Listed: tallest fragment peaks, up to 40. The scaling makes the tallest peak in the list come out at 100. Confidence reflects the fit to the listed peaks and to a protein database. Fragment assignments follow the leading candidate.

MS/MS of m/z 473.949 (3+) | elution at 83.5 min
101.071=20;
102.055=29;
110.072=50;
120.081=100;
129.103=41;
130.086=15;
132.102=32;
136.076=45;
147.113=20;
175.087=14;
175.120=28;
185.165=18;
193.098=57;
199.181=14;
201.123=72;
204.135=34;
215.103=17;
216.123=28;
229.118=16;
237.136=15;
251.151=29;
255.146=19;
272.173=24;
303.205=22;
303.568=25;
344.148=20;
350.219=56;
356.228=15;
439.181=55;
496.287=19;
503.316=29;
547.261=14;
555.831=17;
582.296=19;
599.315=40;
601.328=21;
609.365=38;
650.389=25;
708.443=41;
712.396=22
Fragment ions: y1 +L (132.102) | y5 (496.287) | y6 +I (609.365) | y7 +V (708.443) | b3 +NKL (356.228) | b5 +DQ (599.315) | b6 +I (712.396) | b5-17 (582.296) | internal VIH (350.219) | Imm-Q (101.071) | Imm-H (110.072)
Best match: NKLDQIVIHVGAL (confidence 99%)
Modifications: none
Intensity explained: 29%
Bonds covered: 6 of 12
Protein's organism: Bos taurus

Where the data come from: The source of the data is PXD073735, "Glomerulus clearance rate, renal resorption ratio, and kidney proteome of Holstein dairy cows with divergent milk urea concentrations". The analysed material came from Bos taurus. Sample details: strain: German Holstein; material: kidney cortex and medulla; medium: total mixed ration, 15% crude protein. Digestion: trypsin. Data were collected on Q Exactive HF.